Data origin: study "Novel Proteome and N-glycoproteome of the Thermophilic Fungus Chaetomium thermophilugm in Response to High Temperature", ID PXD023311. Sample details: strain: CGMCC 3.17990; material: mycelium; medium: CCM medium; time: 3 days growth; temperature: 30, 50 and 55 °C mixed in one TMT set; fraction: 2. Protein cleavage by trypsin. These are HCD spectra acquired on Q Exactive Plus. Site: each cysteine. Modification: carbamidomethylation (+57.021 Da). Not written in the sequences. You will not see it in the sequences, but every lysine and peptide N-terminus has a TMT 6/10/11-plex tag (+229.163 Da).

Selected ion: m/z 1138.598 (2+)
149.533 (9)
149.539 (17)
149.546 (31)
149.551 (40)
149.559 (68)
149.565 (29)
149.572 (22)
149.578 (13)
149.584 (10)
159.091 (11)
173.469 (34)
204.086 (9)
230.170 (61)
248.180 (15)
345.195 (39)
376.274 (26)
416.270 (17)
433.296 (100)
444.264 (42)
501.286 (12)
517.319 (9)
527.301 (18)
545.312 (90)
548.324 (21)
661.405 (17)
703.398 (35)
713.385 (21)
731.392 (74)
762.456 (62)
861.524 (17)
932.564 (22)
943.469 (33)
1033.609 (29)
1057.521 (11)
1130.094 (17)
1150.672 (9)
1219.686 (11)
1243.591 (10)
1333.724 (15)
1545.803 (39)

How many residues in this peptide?
Number of residues: 16.

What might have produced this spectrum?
{"DVTWPDNWTAVTIDGK": "secure, 99%"}

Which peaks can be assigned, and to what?
y2+ = 433.30, b3+ = 545.31, b4+ = 731.39, y5+ = 762.46, intact tag = 230.17, b2+ = 444.26, b1+ = 345.20, y12+ = 1545.80, a4+ = 703.40, b6+ = 943.47, y8+ = 1033.61, y1+ = 376.27, y7+ = 932.56, y3+ = 548.32, b4-H2O+ = 713.39, b3-H2O+ = 527.30, y4+ = 661.41, p-NH3++ = 1130.09, a2+ = 416.27, y6+ = 861.52, y10+ = 1333.72, y9+ = 1219.69, immonium W = 159.09, b7+ = 1057.52, b8+ = 1243.59, a3+ = 517.32

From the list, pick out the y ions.
y1, y2, y3, y4, y5, y6, y7, y8, y9, y10 and y12.

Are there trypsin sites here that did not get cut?
No missed sites.

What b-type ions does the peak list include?
b1, b2, b3, b4, b6, b7 and b8.

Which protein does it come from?
Methionine aminopeptidase (CTHT_0017810, G0S2M9, Chaetomium thermophilum), residues 291 to 306.